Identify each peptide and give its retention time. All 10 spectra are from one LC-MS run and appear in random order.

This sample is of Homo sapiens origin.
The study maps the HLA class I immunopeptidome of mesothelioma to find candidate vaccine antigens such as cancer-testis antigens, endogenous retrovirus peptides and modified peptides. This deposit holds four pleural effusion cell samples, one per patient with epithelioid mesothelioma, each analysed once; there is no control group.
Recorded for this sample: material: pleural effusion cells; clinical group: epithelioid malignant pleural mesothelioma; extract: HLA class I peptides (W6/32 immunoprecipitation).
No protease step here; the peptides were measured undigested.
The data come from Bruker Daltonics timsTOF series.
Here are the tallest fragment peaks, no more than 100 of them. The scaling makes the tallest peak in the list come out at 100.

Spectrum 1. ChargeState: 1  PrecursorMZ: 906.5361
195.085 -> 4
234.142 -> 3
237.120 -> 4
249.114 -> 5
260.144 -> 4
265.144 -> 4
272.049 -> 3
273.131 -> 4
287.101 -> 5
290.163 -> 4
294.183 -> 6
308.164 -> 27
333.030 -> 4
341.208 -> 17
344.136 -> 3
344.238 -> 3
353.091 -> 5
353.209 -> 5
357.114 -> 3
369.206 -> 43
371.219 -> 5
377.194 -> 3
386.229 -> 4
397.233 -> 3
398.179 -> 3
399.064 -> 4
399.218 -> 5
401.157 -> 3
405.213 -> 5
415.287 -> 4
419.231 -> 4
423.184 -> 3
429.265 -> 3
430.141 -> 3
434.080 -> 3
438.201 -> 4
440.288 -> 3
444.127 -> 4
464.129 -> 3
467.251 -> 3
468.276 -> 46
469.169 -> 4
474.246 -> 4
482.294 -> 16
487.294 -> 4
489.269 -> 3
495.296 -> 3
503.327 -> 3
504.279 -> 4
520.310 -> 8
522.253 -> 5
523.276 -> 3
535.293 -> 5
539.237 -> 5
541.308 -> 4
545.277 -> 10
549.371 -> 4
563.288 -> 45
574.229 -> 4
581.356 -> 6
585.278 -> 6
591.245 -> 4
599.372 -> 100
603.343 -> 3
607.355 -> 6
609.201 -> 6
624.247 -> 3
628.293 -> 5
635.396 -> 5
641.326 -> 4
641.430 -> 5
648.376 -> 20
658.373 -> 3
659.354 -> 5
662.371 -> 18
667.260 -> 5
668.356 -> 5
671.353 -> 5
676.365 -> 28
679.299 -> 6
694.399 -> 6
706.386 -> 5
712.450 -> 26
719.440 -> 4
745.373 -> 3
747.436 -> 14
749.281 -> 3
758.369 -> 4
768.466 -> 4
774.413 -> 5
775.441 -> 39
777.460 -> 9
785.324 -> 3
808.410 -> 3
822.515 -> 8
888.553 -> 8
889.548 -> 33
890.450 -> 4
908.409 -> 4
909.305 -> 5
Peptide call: GHIPSAIVL, probability 0.99
What each peak is: 599.372 y6 | 468.276 int. PSAIV | 563.288 b6 | 369.206 int. IPSA | 775.441 b8 | 676.365 b7 | 308.164 b3 | 712.450 y7 | 648.376 a7 | 747.436 a8 | 545.277 b6-18 | 581.356 y6-18 | 535.293 a6 | 405.213 b4 | 371.219 int. SAIV | 195.085 b2 | 474.246 b5-18 | 415.287 y4 | 344.238 y3 | 658.373 b7-18
RT: 34.8 min

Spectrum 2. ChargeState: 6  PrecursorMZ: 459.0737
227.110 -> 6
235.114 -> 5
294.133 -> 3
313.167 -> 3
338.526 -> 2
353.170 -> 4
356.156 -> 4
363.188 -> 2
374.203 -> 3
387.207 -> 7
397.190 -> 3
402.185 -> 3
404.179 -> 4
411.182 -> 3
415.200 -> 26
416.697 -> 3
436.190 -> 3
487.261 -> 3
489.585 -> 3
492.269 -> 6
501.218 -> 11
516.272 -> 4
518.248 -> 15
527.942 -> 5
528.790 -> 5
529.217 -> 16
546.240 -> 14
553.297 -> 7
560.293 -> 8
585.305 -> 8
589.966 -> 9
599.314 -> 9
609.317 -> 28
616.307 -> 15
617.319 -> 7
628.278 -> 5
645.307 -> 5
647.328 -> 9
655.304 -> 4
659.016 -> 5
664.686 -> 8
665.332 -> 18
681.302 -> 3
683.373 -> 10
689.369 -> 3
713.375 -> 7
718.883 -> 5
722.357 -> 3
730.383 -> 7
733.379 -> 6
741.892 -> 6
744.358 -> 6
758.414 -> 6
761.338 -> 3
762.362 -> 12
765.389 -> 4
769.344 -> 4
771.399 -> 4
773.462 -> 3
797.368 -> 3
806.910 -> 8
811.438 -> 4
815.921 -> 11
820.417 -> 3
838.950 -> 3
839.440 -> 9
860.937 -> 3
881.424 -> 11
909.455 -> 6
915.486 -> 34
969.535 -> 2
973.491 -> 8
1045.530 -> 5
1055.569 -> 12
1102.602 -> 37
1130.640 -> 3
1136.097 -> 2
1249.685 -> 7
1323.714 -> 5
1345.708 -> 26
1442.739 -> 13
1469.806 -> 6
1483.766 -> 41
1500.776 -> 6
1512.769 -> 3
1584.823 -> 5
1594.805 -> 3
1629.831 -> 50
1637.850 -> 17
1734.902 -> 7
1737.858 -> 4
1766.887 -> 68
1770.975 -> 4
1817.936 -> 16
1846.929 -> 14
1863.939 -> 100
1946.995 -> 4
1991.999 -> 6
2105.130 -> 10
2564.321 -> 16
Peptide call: SRNGMVLKPHFHKDWQRRVATW, probability 0.99
What each peak is: 1863.939 y14 | 1766.887 y13 | 1629.831 y12 | 1102.602 y8 | 609.317 y9^2 | 415.200 b4 | 1345.708 y10 | 529.217 b5-17 | 518.248 a5 | 546.240 b5 | 1846.929 y14-17 | 762.362 int. PHFHKD | 815.921 b14-17^2 | 2105.130 y16 | 647.328 int. PHFHK | 806.910 y12-17^2 | 664.686 y15^3 | 617.319 a6 | 387.207 a4 | 1249.685 b11-18 | 733.379 y11-17^2 | 492.269 b9^2 | 741.892 y11^2 | 1991.999 y15 | 758.414 b7 | 227.110 b2-17 | 235.114 int. PH | 628.278 b6-17 | 645.307 b6 | 771.399 y6-17 | 374.203 b10^3 | 397.190 b4-18 | 402.185 int. NGMV
RT: 34.5 min

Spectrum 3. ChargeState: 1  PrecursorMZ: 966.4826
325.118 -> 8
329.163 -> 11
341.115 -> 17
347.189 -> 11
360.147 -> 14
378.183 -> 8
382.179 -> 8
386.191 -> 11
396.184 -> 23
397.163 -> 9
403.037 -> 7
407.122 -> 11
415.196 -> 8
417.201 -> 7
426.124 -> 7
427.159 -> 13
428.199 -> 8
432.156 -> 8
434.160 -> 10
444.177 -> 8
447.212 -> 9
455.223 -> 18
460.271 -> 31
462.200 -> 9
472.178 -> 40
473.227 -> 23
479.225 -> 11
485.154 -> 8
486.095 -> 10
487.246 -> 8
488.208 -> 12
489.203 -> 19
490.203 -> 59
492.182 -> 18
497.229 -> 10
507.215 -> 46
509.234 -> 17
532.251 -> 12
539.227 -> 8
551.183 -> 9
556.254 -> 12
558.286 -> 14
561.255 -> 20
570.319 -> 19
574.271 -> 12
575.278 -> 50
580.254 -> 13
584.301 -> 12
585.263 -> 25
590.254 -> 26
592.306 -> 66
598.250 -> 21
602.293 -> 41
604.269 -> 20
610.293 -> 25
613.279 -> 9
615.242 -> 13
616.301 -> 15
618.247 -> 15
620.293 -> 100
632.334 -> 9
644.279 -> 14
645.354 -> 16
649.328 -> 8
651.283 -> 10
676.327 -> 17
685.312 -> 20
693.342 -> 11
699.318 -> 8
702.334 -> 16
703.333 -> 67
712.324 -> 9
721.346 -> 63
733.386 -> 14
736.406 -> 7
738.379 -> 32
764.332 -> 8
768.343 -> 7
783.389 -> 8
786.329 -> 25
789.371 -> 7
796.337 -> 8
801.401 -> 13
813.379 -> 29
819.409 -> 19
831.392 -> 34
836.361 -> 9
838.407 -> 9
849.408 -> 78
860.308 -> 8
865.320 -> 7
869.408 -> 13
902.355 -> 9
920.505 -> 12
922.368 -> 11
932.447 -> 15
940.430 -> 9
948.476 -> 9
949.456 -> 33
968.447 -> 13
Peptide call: FSSGQITQV, probability 0.99
What each peak is: 620.293 b6 | 849.408 b8 | 703.333 b7-18 | 592.306 a6 | 721.346 b7 | 507.215 b5 | 602.293 b6-18 | 831.392 b8-18 | 949.456 precursor-17 | 460.271 y4 | 819.409 y8 | 570.319 y5-18 | 489.203 b5-18 | 645.354 y6 | 360.147 int. SSGQ | 801.401 y8-18 | 693.342 a7 | 347.189 y3 | 479.225 a5 | 948.476 precursor-18
RT: 22.5 min

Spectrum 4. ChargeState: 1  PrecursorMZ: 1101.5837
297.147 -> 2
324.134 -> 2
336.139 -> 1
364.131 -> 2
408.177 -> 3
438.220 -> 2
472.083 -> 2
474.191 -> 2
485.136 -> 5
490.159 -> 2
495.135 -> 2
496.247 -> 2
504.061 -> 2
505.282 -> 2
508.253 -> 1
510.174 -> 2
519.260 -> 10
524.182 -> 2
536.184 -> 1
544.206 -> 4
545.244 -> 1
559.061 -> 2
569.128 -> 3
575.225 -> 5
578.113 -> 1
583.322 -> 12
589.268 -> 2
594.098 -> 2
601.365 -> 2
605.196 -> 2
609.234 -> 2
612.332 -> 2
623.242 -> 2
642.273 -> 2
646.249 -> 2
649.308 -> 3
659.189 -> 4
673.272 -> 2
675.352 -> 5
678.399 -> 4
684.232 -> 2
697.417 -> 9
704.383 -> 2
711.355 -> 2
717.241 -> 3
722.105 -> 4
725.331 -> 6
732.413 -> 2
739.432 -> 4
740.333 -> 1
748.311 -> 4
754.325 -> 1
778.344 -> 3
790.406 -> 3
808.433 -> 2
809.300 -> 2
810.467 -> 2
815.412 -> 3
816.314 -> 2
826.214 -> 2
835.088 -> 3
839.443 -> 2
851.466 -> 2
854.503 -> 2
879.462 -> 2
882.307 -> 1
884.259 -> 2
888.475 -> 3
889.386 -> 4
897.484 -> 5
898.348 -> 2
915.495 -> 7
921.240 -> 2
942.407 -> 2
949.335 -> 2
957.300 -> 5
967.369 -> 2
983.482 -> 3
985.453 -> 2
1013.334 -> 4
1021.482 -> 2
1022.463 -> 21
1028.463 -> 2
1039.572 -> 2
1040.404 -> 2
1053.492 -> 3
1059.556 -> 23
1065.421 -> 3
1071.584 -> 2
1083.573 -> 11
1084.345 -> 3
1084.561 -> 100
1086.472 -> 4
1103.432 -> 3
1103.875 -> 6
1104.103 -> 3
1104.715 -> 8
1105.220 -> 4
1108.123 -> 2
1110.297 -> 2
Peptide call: NVVGGRRSAW, probability 0.99
What each peak is: 1084.561 precursor-17 | 583.322 b6 | 1083.573 precursor-18 | 519.260 y4 | 897.484 b9 | 675.352 y5 | 739.432 b7 | 888.475 y8 | 732.413 y6 | 879.462 b9-18 | 808.433 b8-18
RT: 13.2 min

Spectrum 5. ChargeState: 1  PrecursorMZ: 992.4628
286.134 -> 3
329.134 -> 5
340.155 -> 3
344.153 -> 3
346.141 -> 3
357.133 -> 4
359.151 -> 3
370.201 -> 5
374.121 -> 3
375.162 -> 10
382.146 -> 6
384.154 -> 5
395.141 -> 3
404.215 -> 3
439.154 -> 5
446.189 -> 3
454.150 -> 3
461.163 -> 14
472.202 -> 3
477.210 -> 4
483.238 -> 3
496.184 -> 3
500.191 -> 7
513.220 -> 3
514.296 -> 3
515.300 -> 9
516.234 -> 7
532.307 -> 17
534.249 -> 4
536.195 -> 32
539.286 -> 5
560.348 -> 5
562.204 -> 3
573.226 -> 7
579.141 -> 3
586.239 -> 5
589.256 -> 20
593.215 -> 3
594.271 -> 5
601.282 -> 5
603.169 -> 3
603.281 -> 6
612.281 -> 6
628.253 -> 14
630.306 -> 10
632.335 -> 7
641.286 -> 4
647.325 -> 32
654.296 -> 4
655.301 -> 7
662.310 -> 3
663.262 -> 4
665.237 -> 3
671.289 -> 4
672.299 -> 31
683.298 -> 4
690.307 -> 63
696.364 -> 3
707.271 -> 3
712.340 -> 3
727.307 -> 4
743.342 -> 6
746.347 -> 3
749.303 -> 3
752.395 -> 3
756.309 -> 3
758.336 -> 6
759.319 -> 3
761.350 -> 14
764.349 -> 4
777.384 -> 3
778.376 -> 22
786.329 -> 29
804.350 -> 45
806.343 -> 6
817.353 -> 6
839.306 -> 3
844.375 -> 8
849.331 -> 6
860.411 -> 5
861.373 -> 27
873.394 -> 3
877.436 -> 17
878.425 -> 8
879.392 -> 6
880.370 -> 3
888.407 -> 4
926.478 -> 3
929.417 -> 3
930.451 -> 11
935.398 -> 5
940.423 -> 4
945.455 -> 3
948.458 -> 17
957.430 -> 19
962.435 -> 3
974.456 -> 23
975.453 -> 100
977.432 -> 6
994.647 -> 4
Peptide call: DVMDKTNGL, probability 0.99
What each peak is: 975.453 precursor-17 | 690.307 b6 | 804.350 b7 | 647.325 y6 | 672.299 b6-18 | 786.329 b7-18 | 861.373 b8 | 974.456 precursor-18 | 778.376 y7 | 589.256 b5 | 877.436 y8 | 532.307 y5 | 761.350 y7-17 | 461.163 b4 | 630.306 y6-17 | 375.162 int. MDK | 878.425 y8 13C | 860.411 y8-17 | 346.141 b3 | 514.296 y5-18 | 404.215 y4 | 662.310 a6
RT: 16.5 min

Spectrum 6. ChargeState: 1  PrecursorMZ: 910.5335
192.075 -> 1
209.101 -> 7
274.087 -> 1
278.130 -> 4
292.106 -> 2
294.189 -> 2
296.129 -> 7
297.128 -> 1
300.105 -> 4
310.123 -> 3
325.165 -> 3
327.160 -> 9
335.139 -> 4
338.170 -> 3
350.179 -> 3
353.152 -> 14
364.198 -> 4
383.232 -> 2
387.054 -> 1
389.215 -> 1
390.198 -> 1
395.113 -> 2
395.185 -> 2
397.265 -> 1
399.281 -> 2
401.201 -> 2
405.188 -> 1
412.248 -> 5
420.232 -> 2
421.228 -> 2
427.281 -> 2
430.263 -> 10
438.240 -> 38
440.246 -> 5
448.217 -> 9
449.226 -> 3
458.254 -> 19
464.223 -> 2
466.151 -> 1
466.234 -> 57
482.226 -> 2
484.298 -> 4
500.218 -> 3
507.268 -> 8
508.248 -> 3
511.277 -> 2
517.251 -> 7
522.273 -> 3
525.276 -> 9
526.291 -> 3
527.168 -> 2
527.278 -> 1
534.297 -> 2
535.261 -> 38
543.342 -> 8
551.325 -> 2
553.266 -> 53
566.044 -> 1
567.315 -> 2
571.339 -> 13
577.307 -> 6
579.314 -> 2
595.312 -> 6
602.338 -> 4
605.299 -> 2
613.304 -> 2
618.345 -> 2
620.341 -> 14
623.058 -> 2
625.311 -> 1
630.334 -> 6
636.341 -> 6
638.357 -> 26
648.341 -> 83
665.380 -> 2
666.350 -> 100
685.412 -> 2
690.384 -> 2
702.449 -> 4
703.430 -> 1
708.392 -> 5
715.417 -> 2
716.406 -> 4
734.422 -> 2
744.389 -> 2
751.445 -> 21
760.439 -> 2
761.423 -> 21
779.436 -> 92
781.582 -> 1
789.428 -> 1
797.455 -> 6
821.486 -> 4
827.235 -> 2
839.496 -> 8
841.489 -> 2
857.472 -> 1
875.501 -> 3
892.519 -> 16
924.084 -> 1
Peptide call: AHSGLSLII, probability 0.99
What each peak is: 666.350 b7 | 779.436 b8 | 648.341 b7-18 | 466.234 b5 | 553.266 b6 | 535.261 b6-18 | 438.240 a5 | 638.357 a7 | 761.423 b8-18 | 751.445 a8 | 892.519 precursor-18 | 353.152 b4 | 448.217 b5-18 | 525.276 a6 | 839.496 y8 | 209.101 b2 | 296.129 b3 | 821.486 y8-18 | 335.139 b4-18 | 449.226 b5-18 13C | 427.281 y4-18 | 297.128 b3 13C
RT: 42.8 min

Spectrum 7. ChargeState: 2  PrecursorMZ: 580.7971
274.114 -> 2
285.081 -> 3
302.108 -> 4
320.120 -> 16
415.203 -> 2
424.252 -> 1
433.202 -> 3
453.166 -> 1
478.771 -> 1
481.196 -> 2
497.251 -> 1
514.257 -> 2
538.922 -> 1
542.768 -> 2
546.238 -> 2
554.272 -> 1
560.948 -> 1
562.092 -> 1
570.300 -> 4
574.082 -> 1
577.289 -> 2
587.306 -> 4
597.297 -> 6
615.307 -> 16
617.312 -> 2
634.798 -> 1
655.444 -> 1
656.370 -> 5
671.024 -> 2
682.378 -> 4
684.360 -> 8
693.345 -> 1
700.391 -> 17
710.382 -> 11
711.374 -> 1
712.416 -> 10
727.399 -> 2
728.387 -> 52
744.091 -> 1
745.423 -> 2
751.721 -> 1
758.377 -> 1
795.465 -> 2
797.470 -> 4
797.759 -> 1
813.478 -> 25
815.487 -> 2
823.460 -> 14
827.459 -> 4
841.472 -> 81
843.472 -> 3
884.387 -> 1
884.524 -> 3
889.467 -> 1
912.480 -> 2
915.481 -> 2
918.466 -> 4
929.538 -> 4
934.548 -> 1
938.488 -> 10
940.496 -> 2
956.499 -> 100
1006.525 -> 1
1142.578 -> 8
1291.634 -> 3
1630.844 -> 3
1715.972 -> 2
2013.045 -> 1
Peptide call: ELRDTILDW, probability 0.99
What each peak is: 956.499 b8 | 841.472 b7 | 728.387 b6 | 813.478 a7 | 700.391 a6 | 320.120 y2 | 615.307 b5 | 823.460 b7-18 | 710.382 b6-18 | 938.488 b8-18 | 597.297 b5-18 | 587.306 a5 | 302.108 y2-18 | 918.466 y7 | 433.202 y3 | 415.203 y3-18 | 514.257 b4 | 711.374 b6-17
RT: 46.8 min

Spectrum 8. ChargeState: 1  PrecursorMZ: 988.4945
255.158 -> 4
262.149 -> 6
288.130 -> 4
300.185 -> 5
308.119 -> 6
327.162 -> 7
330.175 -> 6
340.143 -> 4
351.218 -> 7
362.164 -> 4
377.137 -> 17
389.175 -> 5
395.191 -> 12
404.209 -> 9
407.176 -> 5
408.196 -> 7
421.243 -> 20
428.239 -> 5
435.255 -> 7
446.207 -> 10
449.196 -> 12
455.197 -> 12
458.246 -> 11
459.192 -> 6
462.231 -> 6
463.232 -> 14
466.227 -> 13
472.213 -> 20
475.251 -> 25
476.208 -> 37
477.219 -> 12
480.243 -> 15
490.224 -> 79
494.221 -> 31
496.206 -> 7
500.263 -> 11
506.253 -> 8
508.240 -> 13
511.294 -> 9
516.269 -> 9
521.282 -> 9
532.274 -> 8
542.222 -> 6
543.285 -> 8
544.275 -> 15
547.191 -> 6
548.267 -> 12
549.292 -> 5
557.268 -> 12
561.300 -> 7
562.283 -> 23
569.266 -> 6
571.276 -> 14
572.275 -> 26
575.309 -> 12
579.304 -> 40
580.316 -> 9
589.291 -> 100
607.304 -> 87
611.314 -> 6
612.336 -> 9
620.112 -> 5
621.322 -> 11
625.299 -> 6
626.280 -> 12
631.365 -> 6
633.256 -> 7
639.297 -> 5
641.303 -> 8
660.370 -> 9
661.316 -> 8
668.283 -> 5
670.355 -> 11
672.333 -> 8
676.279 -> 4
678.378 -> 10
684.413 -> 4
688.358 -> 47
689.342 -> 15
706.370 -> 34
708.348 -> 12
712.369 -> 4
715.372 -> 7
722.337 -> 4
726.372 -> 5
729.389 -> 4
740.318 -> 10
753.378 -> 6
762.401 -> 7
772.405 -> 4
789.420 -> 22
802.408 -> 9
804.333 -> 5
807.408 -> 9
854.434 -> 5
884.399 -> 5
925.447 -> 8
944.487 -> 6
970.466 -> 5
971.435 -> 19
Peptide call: VSYGSIVTY, probability 0.99
What each peak is: 589.291 b6-18 | 607.304 b6 | 688.358 b7-18 | 579.304 a6 | 476.208 b5-18 | 706.370 b7 | 494.221 b5 | 789.420 b8-18 | 466.227 a5 | 477.219 b5-18 13C | 621.322 y6-18 | 678.378 a7 | 580.316 a6 13C | 807.408 b8 | 308.119 int. SYG | 300.185 int. SIV | 389.175 b4-18 | 970.466 precursor-18
RT: 31.6 min

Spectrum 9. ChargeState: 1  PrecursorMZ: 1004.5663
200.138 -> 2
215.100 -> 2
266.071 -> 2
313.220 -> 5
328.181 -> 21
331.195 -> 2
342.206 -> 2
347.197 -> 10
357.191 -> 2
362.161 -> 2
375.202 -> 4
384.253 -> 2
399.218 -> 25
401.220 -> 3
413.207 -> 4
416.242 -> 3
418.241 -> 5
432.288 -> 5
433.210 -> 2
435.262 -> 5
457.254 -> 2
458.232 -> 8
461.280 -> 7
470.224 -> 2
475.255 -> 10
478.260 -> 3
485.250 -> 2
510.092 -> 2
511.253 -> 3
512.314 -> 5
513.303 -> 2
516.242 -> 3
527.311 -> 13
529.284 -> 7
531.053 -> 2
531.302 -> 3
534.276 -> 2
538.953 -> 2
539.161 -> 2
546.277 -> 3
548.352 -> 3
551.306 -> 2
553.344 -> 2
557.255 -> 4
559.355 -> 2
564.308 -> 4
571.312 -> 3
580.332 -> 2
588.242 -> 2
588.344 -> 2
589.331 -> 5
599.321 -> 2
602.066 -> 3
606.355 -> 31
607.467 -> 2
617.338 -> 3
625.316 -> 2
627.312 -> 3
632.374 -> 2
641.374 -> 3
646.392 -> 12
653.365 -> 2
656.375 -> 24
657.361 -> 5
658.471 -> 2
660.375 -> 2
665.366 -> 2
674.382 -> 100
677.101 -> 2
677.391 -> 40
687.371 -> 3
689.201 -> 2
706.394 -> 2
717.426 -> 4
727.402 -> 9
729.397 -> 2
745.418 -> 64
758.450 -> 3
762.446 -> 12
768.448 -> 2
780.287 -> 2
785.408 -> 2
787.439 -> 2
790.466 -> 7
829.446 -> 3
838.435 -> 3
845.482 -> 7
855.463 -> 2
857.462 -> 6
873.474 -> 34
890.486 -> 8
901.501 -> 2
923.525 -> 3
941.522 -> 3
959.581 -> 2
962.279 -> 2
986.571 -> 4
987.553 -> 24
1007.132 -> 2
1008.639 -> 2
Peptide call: DVIAKFAQL, probability 0.99
What each peak is: 674.382 b6 | 745.418 b7 | 677.391 y6 | 873.474 b8 | 606.355 y5 | 399.218 b4 | 656.375 b6-18 | 987.553 precursor-17 | 328.181 b3 | 527.311 b5 | 646.392 a6 | 475.255 int. KFAQ | 727.402 b7-18 | 790.466 y7 | 845.482 a8 | 313.220 int. IAK | 418.241 int. AKFA | 657.361 b6-17 | 589.331 y5-17 | 717.426 a7 | 986.571 precursor-18 | 478.260 y4 | 215.100 b2 | 855.463 b8-18 | 200.138 int. AK | 660.375 y6-17 | 331.195 y3
RT: 41.5 min

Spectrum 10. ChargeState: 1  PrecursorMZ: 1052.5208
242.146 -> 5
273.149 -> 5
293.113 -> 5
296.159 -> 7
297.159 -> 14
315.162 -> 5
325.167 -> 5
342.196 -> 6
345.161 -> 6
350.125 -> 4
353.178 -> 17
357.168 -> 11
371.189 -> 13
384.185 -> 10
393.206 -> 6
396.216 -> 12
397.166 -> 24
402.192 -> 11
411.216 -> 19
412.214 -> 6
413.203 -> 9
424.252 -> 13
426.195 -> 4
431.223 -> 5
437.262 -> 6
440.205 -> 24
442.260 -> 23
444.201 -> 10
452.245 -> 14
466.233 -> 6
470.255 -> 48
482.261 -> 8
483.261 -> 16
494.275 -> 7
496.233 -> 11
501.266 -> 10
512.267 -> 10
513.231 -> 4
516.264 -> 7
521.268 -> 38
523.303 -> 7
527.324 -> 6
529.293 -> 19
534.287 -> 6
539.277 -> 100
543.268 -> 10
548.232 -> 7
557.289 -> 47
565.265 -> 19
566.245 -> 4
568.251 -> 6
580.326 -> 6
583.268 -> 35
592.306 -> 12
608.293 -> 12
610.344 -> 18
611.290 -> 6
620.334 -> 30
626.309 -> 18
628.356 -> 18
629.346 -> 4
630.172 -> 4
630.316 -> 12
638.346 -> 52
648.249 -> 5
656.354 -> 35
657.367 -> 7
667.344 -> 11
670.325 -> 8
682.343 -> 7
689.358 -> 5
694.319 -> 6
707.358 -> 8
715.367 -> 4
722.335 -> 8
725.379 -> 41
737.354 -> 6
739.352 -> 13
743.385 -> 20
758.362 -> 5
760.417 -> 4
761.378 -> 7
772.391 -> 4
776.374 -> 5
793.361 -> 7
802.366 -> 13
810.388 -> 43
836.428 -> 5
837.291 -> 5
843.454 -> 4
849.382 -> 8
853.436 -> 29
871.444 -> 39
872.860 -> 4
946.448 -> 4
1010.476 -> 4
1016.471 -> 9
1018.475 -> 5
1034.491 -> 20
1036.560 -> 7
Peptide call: EIAGVSVSQY, probability 0.99
What each peak is: 539.277 b6-18 | 638.346 b7-18 | 470.255 b5 | 557.289 b6 | 810.388 y8 | 725.379 b8-18 | 871.444 b9 | 583.268 y5 | 656.354 b7 | 853.436 b9-18 | 397.166 y3 | 442.260 a5 | 1034.491 precursor-18 | 743.385 b8 | 565.265 y5-18 | 529.293 a6 | 628.356 a7 | 452.245 b5-18 | 371.189 b4 | 739.352 y7 | 402.192 int. SVSQ | 496.233 y4 | 722.335 y7-17 | 682.343 y6 | 793.361 y8-17 | 657.367 b7 13C | 315.162 int. VSQ | 242.146 int. IAG | 843.454 a9 | 566.245 y5-17
RT: 26.3 min